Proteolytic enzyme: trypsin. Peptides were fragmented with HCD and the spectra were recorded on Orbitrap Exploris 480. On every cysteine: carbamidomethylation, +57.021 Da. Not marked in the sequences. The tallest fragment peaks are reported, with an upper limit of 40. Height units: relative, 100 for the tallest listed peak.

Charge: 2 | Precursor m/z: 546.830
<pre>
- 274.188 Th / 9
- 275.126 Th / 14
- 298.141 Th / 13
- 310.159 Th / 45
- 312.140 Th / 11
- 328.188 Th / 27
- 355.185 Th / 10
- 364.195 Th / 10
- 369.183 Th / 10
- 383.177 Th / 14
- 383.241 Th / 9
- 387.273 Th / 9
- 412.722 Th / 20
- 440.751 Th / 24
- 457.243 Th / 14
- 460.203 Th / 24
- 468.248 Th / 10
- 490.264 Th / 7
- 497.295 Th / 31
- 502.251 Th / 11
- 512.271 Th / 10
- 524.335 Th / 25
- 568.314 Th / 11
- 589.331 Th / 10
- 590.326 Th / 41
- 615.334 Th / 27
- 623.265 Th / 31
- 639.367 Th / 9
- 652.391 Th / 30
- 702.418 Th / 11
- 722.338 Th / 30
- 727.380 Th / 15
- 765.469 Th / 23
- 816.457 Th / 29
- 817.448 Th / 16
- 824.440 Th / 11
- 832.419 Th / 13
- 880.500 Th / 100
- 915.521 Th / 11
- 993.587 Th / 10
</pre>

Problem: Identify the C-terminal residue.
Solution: Arginine, R.

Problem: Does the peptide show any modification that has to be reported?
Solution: None to report.

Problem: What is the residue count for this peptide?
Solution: The peptide has 9 residues.

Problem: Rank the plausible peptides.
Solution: VIDLQHLVR 99%

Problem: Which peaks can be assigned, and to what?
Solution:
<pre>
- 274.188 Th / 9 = y2
- 275.126 Th / 14 = unknown
- 298.141 Th / 13 = unknown
- 310.159 Th / 45 = unknown
- 312.140 Th / 11 = unknown
- 328.188 Th / 27 = b3
- 355.185 Th / 10 = unknown
- 364.195 Th / 10 = unknown
- 369.183 Th / 10 = unknown
- 383.177 Th / 14 = unknown
- 383.241 Th / 9 = y6++
- 387.273 Th / 9 = y3
- 412.722 Th / 20 = unknown
- 440.751 Th / 24 = y7++
- 457.243 Th / 14 = unknown
- 460.203 Th / 24 = unknown
- 468.248 Th / 10 = unknown
- 490.264 Th / 7 = unknown
- 497.295 Th / 31 = y8++
- 502.251 Th / 11 = unknown
- 512.271 Th / 10 = unknown
- 524.335 Th / 25 = y4
- 568.314 Th / 11 = unknown
- 589.331 Th / 10 = unknown
- 590.326 Th / 41 = unknown
- 615.334 Th / 27 = unknown
- 623.265 Th / 31 = unknown
- 639.367 Th / 9 = unknown
- 652.391 Th / 30 = y5
- 702.418 Th / 11 = unknown
- 722.338 Th / 30 = unknown
- 727.380 Th / 15 = unknown
- 765.469 Th / 23 = y6
- 816.457 Th / 29 = unknown
- 817.448 Th / 16 = unknown
- 824.440 Th / 11 = unknown
- 832.419 Th / 13 = unknown
- 880.500 Th / 100 = y7
- 915.521 Th / 11 = unknown
- 993.587 Th / 10 = y8
</pre>

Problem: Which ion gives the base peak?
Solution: mz=880.500; ion=y7; description=the last 7 residues (DLQHLVR), charge 1+

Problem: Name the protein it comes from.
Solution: ATPase (BHS09_28345, A0AAE6G455), residues 209 to 217 (shared; other genes: 1).

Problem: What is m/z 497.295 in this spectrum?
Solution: m/z 497.295 is labelled y8++, which refers to the last 8 residues (IDLQHLVR), charge 2+.